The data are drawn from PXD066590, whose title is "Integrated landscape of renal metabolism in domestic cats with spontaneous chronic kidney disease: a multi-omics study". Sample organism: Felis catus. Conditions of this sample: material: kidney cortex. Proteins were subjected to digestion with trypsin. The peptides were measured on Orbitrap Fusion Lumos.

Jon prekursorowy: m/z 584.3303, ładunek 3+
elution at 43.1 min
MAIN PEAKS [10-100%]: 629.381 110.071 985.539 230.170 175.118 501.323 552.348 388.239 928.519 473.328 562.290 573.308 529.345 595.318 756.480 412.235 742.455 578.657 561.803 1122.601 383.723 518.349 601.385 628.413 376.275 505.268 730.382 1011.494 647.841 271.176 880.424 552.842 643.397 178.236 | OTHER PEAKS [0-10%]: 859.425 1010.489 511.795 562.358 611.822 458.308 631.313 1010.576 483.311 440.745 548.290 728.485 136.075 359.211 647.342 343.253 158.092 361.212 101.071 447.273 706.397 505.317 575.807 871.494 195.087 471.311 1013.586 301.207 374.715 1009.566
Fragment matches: y1 +R (175.118), y4 +AVL (458.308), y5 +A (529.345), y6 +V (628.413), y7 +N (742.455), y8 +E (871.494), y9 +G (928.519), y10 +G (985.539), y11 +H (1122.601), y11^2 (561.803), b1 +[TMT6plex]-A (301.207), b2 +S (388.239), b3 +I (501.323), b4 +Q (629.381), b5^2 +H (383.723), b6^2 +G (412.235), b7^2 +G (440.745), b8^2 +E (505.268), b9^2 +N (562.290), b10^2 +V (611.822), b11^2 +A (647.342), y1-17 (158.092), y2-17 (271.176), b3-18 (483.311), b5-18^2 (374.715), a3 (473.328), a4 (601.385), precursor-17^3 (578.657), int(HG) (195.087), Q immonium (101.071), H immonium (110.071), intact tag (230.170), b11^2+i (647.841)
Plausible peptides:
#1 [TMT6plex]-ASIQHGGENVAAVLR	99%
Modifications: a TMT 6/10/11-plex tag on the N-terminus; Precursor mass error: +0.1 ppm; Share of listed intensity explained: 69%; Bonds covered: 12 of 14; Neutral mass: 1749.969 Da; Order not shown by the fragments: A12-L14
Another precursor seems to contribute: [TMT6plex]-LVGSGLHEVGAAGEAR [z=3] - y7 (631.313), b5 (643.397), y8 (730.382), b6 (756.480), y9 (859.425)